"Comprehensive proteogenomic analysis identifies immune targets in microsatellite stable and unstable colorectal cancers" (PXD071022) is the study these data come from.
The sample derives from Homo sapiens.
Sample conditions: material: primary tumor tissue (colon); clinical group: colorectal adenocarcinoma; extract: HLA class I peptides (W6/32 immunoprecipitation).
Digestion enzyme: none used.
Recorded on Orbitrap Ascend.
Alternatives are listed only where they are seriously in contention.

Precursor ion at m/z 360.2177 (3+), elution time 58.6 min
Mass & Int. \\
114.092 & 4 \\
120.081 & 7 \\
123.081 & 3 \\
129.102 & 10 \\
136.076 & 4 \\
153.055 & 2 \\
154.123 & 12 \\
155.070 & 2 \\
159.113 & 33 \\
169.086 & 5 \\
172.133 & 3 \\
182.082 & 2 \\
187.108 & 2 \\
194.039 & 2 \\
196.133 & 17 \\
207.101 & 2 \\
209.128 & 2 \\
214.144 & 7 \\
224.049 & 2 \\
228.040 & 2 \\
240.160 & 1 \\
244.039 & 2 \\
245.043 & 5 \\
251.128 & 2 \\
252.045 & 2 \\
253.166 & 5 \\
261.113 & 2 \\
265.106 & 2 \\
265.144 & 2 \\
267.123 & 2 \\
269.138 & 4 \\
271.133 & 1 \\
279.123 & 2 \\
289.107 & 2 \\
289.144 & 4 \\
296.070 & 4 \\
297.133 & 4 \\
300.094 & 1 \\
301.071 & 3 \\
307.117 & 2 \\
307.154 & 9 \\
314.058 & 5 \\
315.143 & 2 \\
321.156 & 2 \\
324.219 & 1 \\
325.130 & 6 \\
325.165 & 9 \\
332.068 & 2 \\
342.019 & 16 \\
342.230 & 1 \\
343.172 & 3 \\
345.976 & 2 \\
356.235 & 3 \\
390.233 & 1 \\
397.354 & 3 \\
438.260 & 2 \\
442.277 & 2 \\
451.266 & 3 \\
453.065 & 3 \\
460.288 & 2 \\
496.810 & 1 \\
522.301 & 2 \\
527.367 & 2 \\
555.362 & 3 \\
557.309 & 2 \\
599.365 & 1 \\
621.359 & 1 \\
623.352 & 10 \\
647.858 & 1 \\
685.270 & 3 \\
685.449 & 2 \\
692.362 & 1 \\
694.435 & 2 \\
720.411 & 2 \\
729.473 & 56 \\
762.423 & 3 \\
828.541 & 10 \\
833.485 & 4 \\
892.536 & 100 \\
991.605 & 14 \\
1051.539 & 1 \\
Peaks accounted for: 182.082 -> y1; 451.266 -> y3; 522.301 -> y4; 623.352 -> y5; 390.233 -> y6++; 892.536 -> y7; 991.605 -> y8; 187.108 -> b2; 321.156 -> y2-NH3; 762.423 -> y6-NH3; 438.260 -> y7-NH3++; 159.113 -> a2; 442.277 -> int. LRTA; 136.076 -> immonium Y
Possible identities:
- SVLRTALRY: 99%
Molecular formula: C48H83N15O13
Mass error: +1.7 ppm
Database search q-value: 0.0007
From protein: Max-binding protein MNT (MNT, Q99583)
Location: 259-267
Neutral mass: 1077.631 Da
Order taken from the database: L7-R8